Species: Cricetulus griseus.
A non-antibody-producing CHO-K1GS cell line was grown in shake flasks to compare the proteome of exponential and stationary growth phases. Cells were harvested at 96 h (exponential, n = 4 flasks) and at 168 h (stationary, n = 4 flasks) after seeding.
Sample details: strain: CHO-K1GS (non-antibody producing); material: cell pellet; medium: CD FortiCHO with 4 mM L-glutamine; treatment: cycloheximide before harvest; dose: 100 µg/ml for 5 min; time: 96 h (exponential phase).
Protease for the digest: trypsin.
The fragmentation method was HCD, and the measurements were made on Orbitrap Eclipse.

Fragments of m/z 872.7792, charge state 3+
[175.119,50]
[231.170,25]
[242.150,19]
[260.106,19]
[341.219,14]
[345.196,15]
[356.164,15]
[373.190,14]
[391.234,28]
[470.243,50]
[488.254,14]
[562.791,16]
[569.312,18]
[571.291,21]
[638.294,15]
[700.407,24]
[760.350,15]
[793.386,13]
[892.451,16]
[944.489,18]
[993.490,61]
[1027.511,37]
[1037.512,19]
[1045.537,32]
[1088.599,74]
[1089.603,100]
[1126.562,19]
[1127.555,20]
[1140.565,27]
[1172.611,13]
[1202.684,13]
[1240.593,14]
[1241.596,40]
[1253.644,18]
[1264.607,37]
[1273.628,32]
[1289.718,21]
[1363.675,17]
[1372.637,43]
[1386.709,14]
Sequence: C[Pyro-carbamidomethyl]IVVEEGKEILVGDVGDTITDPFK
Confidence: weak
Measured neutral mass: 2615.316 Da
Matched peaks:
993.490  y9
1264.607  y12
391.234  y3
1140.565  b10
1253.644  b11
1363.675  y13
356.164  b3
488.254  y4-H2O